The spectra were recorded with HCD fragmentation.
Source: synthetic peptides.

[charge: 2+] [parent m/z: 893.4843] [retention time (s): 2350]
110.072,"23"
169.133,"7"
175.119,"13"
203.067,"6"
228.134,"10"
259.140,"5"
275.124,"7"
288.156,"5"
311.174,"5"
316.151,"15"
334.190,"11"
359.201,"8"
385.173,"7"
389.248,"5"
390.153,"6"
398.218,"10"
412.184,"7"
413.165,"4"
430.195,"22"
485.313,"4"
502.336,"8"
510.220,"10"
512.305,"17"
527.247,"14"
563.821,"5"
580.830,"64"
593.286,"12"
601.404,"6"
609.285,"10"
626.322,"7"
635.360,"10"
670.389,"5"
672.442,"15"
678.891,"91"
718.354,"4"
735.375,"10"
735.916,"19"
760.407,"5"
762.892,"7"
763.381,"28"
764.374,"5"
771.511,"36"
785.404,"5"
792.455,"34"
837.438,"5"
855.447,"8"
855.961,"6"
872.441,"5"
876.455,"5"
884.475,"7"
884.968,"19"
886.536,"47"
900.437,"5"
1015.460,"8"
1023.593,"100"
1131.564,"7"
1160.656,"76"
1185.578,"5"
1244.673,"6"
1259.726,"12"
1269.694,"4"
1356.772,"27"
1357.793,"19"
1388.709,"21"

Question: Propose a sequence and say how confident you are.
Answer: SDLNPVHHDVAVLLTR, 0.99

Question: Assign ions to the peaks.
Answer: {"175.119": "y1", "389.248": "y3", "502.336": "y4", "601.404": "y5", "672.442": "y6", "771.511": "y7", "886.536": "y8", "1023.593": "y9", "512.305": "y9 2+", "1160.656": "y10", "580.830": "y10 2+", "1259.726": "y11", "1356.772": "y12", "678.891": "y12 2+", "735.916": "y13 2+", "792.455": "y14 2+", "203.067": "b2", "316.151": "b3", "430.195": "b4", "527.247": "b5", "626.322": "b6", "763.381": "b7", "900.437": "b8", "1015.460": "b9", "1185.578": "b11", "593.286": "b11 2+", "259.140": "y2-NH3", "485.313": "y4-NH3", "412.184": "b4-H2O", "413.165": "b4-NH3", "510.220": "b5-NH3", "609.285": "b6-NH3", "288.156": "a3", "735.375": "a7", "872.441": "a8", "884.475": "precursor-H2O 2+", "884.968": "precursor-NH3 2+", "228.134": "internal LN", "275.124": "internal HH", "311.174": "internal NPV", "334.190": "internal PVH", "390.153": "internal HHD", "110.072": "imm H"}

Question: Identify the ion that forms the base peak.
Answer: m/z 1023.593 corresponds to y9, i.e. the last 9 residues (HDVAVLLTR), charge 1+.

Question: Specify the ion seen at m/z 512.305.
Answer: Assignment for m/z 512.305: y9 2+, i.e. the last 9 residues (HDVAVLLTR), charge 2+.